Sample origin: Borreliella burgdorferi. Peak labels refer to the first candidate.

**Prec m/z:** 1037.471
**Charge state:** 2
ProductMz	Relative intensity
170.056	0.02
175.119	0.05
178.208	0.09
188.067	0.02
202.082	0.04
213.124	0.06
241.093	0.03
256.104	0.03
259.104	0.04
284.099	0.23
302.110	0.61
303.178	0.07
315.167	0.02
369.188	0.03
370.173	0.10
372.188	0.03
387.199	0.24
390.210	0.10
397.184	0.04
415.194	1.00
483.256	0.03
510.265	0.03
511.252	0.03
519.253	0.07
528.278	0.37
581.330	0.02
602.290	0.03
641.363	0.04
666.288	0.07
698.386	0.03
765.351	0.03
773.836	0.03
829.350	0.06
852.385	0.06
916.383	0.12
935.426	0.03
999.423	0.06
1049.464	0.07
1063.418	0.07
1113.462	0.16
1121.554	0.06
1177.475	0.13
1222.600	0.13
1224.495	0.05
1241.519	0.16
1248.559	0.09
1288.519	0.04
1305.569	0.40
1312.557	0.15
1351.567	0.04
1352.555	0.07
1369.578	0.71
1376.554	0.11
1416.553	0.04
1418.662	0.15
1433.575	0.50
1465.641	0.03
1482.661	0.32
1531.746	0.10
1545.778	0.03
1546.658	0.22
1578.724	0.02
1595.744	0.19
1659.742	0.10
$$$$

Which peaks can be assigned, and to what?
175.12 y1
303.18 y3
390.21 y4
519.25 y5
666.29 y6
829.35 y7
916.38 y8
1063.42 y9
1177.48 y10
1376.55 y12
1433.58 y13
1546.66 y14
773.84 y14 2+
1659.74 y15
528.28 b5
641.36 b6
698.39 b7
602.29 y6-CH4SO
765.35 y7-CH4SO
852.39 y8-CH4SO
999.42 y9-CH4SO
1113.46 y10-CH4SO
1241.52 y11-CH4SO
1288.52 y11-NH3
1312.56 y12-CH4SO
1369.58 y13-CH4SO
1416.55 y13-NH3
1482.66 y14-CH4SO
1595.74 y15-CH4SO
935.43 y17-H2O 2+
510.27 b5-H2O
511.25 b5-NH3

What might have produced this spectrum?
(ac)-GSN(deam)ILLGAQNM(ox)SYM(ox)ESGAR
Certainty: high, 90%

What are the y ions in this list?
y1, y3, y4, y5, y6, y7, y8, y9, y10, y12, y13, y14 and y15.

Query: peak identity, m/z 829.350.
The peak at m/z 829.350 is the ion y7, which here means the last 7 residues (YMESGAR), charge 1+.

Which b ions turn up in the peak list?
b5, b6 and b7.